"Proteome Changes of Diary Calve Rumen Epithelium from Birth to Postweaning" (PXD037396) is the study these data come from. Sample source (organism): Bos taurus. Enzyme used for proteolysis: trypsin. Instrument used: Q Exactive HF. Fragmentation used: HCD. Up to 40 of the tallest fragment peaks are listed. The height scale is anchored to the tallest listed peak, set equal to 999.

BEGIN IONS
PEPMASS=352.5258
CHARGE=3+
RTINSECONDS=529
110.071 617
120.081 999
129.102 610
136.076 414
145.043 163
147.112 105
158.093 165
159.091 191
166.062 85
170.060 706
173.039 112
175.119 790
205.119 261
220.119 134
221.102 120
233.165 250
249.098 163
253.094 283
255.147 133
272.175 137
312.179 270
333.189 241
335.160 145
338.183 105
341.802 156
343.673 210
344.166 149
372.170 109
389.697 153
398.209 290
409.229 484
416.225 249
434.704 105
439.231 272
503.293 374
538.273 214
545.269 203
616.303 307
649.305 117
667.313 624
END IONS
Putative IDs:
1. FLKEEPHR, 99%
Chemical formula: C48H74N14O13
Precursor error: -0.4 ppm
Explained intensity: 47%
Backbone bonds with an ion: 6 of 7
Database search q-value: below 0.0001
Protein match: KIAA1217 (KIAA1217, A0A3Q1N716)
Position in protein: 792-799
Organism: Bos taurus
Measured neutral mass: 1054.556 Da
Peak annotations: 120.08: imm F, 175.12: y1, 667.31: y5, 110.07: imm H, 409.23: y3, 398.21: y6 2+, 312.18: y2, 205.12: y3 2+, 233.17: a2, 538.27: y4, 158.09: y1-NH3, 389.70: y6-NH3 2+, 649.31: y5-H2O